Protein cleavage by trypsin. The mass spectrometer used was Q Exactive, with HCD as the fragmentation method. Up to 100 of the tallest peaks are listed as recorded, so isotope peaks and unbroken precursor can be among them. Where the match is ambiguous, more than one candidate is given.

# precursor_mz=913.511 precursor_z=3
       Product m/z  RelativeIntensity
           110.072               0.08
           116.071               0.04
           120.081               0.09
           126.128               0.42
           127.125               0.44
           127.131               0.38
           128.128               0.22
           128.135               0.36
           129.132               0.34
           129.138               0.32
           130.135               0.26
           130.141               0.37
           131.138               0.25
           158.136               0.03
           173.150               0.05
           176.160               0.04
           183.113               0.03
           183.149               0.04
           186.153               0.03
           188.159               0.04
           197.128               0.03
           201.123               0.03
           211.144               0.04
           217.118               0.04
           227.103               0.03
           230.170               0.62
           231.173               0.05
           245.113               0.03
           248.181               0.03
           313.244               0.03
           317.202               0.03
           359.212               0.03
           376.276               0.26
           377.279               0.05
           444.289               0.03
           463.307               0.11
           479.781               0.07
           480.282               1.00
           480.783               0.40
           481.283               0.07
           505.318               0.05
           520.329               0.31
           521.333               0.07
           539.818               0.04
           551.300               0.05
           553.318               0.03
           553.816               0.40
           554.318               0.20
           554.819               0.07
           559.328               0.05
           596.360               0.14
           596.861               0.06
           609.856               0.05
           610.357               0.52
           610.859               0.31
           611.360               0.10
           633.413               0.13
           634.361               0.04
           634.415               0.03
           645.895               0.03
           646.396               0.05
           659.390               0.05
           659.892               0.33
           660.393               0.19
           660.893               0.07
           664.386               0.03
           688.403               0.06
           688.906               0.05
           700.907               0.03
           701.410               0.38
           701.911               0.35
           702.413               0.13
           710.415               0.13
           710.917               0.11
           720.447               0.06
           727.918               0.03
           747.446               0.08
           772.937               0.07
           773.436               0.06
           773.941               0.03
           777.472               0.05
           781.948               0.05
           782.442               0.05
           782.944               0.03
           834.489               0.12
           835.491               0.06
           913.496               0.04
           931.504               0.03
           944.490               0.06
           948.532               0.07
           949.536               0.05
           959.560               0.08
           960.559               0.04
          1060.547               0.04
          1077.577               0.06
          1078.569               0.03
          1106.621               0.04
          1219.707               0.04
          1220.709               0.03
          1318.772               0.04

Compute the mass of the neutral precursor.
Take the m/z, subtract 1.00728, multiply what remains by 3, and you get 2737.511 Da.

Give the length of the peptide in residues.
The peptide is 20 residues long.

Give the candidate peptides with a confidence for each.
(+229.16)-EK(+229.16)GADFLVTE(+14.02)VENGGSLGSK(+229.16)
Certainty: fairly high, 90%
Other contenders: none in contention

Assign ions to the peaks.
120.08: immonium F, 126.13: reporter ion, 127.13: reporter ion, 127.13: reporter ion, 128.13: reporter ion, 128.14: reporter ion, 129.13: reporter ion, 129.14: reporter ion, 130.14: reporter ion, 130.14: reporter ion, 131.14: reporter ion, 183.11: int(VT-18), 201.12: int(VT), 217.12: int(TE(+14.02)-28), 227.10: int(TE(+14.02)-18), 230.17: cleaved tag, 231.17: cleaved tag 13C, 245.11: int(TE(+14.02)), 359.21: b1, 376.28: y1, 377.28: y1 13C, 463.31: y2, 480.28: b5^2, 480.78: b5^2 13C, 481.28: b5^2 13C2, 520.33: y3, 521.33: y3 13C, 553.82: b6^2, 554.32: b6^2 13C, 554.82: b6^2 13C2, 610.36: b7^2, 610.86: b7^2 13C, 611.36: b7^2 13C2, 633.41: y4, 634.42: y4 13C, 659.89: b8^2, 660.39: b8^2 13C, 660.89: b8^2 13C2, 701.41: b9-18^2, 701.91: b9-18^2 13C, 702.41: b9-18^2 13C2, 710.42: b9^2, 710.92: b9^2 13C, 720.45: y5, 772.94: b10-18^2, 773.44: b10-18^2 13C, 773.94: b10-18^2 13C2, 777.47: y6, 781.95: b10^2, 834.49: y7, 835.49: y7 13C, 931.50: y8-17, 948.53: y8, 949.54: y8 13C, 959.56: b5, 960.56: b5 13C, 1060.55: y9-17, 1077.58: y9, 1106.62: b6, 1219.71: b7, 1220.71: b7 13C, 1318.77: b8

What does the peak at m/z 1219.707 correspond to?
At m/z 1219.707: b7, corresponding to the first 7 residues (EKGADFL), charge 1+.

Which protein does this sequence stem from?
Pyruvate kinase PKM (Pkm, P52480), residues 187 to 206.

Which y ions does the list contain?
y1, y2, y3, y4, y5, y6, y7, y8 and y9.